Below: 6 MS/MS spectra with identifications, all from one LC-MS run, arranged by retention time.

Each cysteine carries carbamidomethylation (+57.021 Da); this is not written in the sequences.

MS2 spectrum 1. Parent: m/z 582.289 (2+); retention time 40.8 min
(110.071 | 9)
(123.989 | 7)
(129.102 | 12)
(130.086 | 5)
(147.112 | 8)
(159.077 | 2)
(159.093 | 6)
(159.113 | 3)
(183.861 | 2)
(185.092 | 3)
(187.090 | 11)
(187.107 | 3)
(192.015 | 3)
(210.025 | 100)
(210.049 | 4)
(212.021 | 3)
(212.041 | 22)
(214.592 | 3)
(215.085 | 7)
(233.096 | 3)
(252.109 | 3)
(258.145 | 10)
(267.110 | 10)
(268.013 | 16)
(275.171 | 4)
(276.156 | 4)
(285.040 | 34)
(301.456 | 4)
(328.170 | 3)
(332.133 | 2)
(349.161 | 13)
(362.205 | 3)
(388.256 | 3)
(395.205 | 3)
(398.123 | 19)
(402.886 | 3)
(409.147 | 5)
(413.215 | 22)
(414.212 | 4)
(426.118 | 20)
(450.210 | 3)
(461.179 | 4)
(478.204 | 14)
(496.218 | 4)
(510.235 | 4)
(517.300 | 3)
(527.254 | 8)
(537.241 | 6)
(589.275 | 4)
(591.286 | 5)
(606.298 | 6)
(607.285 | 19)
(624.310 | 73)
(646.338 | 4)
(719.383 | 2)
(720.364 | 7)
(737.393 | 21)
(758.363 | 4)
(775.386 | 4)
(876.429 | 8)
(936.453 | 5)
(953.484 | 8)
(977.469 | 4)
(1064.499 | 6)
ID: VSTTEEELQK (fairly confident)
Ions assigned: y1-H2O 129.102; y2-NH3 258.145; y7 876.429; y1 147.112; y9 1064.499; y1-NH3 130.086; y8 977.469; y2 275.171; y5 646.338; y6 775.386; y6-NH3 758.363; a2 159.113; b2 187.107; y4 517.300; y3 388.256

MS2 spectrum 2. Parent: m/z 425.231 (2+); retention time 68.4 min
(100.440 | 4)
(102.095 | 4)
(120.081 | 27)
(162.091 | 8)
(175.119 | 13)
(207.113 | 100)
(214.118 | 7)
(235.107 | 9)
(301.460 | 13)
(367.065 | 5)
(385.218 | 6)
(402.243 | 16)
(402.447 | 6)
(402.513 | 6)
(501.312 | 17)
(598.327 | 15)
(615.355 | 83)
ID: SFNVNLR (confident)
Ions assigned: a2 207.113; y5 615.355; imm. F 120.081; y4 501.312; y3 402.243; y5-NH3 598.327; y1 175.119; b2 235.107; int NV 214.118; y3-NH3 385.218

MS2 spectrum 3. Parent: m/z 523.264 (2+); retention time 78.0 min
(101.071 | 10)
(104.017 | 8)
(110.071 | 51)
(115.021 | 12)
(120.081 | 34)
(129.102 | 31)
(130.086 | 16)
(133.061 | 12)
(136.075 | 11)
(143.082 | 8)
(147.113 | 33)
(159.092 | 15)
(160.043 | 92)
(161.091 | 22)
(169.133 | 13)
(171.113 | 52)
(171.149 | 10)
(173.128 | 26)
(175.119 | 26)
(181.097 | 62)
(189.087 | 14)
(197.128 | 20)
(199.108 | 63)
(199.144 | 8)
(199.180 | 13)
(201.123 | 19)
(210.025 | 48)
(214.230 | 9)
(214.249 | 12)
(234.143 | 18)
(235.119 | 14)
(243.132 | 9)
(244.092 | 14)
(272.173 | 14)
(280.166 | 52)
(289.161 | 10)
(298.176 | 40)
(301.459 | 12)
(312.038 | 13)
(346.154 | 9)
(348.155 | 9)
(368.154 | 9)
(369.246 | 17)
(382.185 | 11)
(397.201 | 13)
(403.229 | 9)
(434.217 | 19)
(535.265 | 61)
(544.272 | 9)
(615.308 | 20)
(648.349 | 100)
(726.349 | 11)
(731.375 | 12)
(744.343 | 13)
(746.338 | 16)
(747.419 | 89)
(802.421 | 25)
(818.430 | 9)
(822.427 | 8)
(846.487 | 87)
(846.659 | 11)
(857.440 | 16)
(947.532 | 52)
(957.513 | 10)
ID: TSLEAFYSK (fairly confident)
Ions assigned: imm. F 120.081; y1 147.113; y1-H2O 129.102; a2 161.091; y5 615.308; y2 234.143; y1-NH3 130.086; y7 857.440; b2 189.087; y3 397.201; y6 744.343; imm. Y 136.075; y6-H2O 726.349; y4 544.272

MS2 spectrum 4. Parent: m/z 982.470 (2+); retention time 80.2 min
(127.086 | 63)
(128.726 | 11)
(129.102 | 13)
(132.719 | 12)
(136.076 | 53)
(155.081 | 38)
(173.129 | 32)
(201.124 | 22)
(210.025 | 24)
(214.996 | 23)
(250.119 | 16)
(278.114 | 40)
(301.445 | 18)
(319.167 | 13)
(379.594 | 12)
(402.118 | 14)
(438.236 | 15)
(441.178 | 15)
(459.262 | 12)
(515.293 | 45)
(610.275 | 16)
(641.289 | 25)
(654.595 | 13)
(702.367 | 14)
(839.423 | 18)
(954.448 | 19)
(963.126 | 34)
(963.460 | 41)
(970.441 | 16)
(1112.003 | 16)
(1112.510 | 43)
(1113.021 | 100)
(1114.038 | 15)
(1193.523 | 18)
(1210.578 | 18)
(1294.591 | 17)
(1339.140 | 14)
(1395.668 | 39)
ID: SLYNYIQQDTKGDYQK (fairly confident)
Ions assigned: imm. Y 136.076; a2 173.129; b5 641.289; b2 201.124; y8 954.448; y7 839.423; y10-NH3 1193.523; y10 1210.578; y5 610.275; y3 438.236; int YNY 441.178; y1-H2O 129.102

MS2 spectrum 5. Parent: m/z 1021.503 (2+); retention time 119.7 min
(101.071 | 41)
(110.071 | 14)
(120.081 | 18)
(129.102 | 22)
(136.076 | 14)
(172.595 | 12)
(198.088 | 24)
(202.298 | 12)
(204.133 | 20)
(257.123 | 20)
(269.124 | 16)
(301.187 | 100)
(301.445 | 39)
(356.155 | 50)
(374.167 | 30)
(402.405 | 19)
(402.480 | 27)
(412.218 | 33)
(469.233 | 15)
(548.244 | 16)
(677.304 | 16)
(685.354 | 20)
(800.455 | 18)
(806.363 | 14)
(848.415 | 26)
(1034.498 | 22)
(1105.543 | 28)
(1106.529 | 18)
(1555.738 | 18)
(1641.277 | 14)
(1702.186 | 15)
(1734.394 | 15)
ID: ASQSISSYLAWYQQQPGK (fairly confident)
Ions assigned: y3 301.187; b4-H2O 356.155; imm. Q 101.071; y4-NH3 412.218; b4 374.167; y9 1105.543; y7 848.415; y8 1034.498; y1-H2O 129.102; y6 685.354; int QQ 257.123; y2 204.133; y13 1555.738; b3-H2O 269.124; int YQQQ 548.244; b5-H2O 469.233; b8-H2O 806.363; imm. Y 136.076

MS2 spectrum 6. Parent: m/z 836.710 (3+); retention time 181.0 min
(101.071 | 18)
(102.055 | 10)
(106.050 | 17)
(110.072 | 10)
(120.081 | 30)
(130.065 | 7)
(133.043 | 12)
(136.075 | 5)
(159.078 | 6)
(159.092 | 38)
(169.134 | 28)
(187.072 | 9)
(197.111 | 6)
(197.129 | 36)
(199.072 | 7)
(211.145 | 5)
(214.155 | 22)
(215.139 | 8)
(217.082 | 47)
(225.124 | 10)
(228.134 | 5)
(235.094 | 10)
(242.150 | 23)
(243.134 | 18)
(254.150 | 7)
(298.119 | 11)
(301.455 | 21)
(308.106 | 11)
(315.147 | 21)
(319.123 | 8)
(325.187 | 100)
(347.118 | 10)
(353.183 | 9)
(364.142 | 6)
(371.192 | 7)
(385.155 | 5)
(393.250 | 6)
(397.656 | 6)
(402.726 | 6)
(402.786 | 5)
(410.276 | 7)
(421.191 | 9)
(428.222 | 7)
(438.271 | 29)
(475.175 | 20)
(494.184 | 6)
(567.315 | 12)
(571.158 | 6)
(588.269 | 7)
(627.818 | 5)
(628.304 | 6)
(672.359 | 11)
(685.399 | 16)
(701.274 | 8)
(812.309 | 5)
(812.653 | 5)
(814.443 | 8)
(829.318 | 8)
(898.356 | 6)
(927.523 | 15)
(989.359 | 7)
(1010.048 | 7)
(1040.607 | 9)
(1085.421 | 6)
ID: LQDDNDQCLFCWQIPVQIES (fairly confident)
Ions assigned: int PVQ 325.187; y2-H2O 217.082; imm. W 159.092; imm. F 120.081; int QIPV 438.271; b2 242.150; a2 214.155; int CWQ 475.175; imm. Q 101.071; y1 106.050; int PVQIE 567.315; imm. C(cam) 133.043; y6 672.359; imm. E 102.055; y2 235.094; b2-NH3 225.124; int CLF 421.191; int QIE-H2O 353.183; b6 701.274; b7 829.318; b8 989.359; int QIE 371.192; int FCW 494.184; b9-NH3 1085.421; b7-NH3 812.309
Likely also present: EGISQEALHTQMLTAVQEISHLIEPLASAAR (4+), giving b2 187.072; y7 685.399; y8 814.443; y9 927.523; y10 1040.607

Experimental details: Sample from Sus scrofa domesticus. The peptides result from digestion with trypsin. Peptides were fragmented with HCD and the spectra were recorded on Q Exactive HF.